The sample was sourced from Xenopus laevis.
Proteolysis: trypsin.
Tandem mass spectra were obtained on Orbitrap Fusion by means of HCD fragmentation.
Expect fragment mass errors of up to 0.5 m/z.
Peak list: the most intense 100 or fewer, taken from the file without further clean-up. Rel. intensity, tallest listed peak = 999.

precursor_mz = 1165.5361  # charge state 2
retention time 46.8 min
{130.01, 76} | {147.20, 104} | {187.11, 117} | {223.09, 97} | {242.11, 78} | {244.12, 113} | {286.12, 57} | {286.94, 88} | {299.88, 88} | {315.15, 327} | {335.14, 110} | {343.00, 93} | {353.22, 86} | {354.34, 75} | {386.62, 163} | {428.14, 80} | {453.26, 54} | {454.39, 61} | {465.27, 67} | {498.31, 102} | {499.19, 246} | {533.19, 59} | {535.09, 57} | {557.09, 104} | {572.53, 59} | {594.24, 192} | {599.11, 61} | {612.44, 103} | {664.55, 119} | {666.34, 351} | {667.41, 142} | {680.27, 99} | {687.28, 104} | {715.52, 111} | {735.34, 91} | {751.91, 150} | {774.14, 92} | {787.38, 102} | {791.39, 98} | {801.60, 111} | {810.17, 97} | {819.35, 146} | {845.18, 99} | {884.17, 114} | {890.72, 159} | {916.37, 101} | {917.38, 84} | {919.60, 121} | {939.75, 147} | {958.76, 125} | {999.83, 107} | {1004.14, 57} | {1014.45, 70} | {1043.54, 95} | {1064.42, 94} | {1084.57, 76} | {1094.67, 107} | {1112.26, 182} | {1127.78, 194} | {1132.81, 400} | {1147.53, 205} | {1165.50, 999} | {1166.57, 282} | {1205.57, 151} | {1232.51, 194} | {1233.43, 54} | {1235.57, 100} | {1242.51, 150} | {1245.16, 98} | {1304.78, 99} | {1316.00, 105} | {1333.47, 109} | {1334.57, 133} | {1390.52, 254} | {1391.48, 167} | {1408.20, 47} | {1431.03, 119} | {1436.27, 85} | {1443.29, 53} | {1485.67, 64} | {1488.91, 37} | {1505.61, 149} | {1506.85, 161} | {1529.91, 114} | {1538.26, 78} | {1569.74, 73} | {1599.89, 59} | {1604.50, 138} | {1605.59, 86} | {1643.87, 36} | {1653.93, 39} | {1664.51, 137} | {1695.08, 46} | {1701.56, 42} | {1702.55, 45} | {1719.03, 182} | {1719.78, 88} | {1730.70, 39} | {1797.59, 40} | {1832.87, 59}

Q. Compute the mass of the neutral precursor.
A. 2329.058 Da, which is the difference m/z − 1.00728 multiplied by 2.

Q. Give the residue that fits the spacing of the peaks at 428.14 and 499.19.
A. The gap is 71.05, which matches alanine (A), residue mass 71.04.

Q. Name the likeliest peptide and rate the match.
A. GEQIALNVDGTSNDETSTYSTK
Confidence: very strong

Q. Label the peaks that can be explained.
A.
147.20  y1
335.14  y3
498.31  y4
599.11  y5
787.38  y7
916.37  y8
1232.51  y11
1333.47  y12
1390.52  y13
1505.61  y14
1604.50  y15
1719.03  y16
187.11  b2
315.15  b3
428.14  b4
499.19  b5
612.44  b6
1832.87  b18
130.01  y1-NH3
1014.45  y9-NH3
594.24  b6-H2O
286.94  a3
1233.43  y11 isotope
1391.48  y13 isotope
1605.59  y15 isotope

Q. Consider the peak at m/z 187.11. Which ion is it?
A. m/z 187.11: b2, the first 2 residues (GE), charge 1+.